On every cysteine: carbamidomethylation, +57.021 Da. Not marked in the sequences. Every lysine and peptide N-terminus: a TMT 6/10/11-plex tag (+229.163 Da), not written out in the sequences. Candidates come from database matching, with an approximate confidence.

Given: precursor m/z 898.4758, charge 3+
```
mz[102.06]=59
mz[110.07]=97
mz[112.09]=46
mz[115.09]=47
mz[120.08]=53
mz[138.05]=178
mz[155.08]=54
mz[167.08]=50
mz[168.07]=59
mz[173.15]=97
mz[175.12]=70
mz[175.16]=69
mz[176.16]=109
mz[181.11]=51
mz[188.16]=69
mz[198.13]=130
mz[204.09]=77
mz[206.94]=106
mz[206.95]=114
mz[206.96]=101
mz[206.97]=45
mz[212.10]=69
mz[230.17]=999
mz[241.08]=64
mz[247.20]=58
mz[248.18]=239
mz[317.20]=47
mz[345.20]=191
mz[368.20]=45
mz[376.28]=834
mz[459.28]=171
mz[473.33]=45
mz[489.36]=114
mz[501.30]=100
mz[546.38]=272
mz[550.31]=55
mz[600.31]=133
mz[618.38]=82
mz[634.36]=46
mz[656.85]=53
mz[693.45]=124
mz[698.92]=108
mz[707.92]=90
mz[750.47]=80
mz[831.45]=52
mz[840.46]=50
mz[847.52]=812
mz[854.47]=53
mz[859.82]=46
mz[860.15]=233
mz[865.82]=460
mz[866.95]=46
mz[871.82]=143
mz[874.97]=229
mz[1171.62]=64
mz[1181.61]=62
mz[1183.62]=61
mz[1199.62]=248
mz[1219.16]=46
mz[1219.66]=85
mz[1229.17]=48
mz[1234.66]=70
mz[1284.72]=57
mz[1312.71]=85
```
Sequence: DRELQQAELPNRS(+79.97)PGFGIK - very strong
PTMs: phosphorylation on S13; Formula: C109[13C]8H192N31[15N]2O37P; Mass error: -1.8 ppm; From protein: Pre-mRNA-processing factor 40 homolog B (PRPF40B, Q6NWY9); Protein positions: 820-838; Observed mass: 2692.406 Da
Matched peaks:
230.17	whole tag
376.28	y1
847.52	y6
865.82	precursor-H3PO4³⁺
546.38	y3
1199.62	b8
874.97	b13-H3PO4²⁺
345.20	b1
600.31	b8²⁺
693.45	y4
489.36	y2
698.92	y11-H3PO4²⁺
501.30	b2
1312.71	b9
750.47	y5
212.10	internal-PN
1171.62	a8
1181.61	b8-H2O
102.06	immonium E
1284.72	a9
155.08	internal-PG
120.08	immonium F
656.85	b9²⁺
831.45	b12-H2O²⁺
840.46	b12²⁺
317.20	a1
112.09	immonium R-NH3
368.20	internal-PNR

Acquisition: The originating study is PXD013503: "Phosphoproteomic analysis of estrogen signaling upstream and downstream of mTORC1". Source organism: Homo sapiens. Sample conditions: strain: MCF-7; material: cells; mixed conditions: estrogen; estrogen plus rapamycin. The experiment used Q Exactive as its mass spectrometer.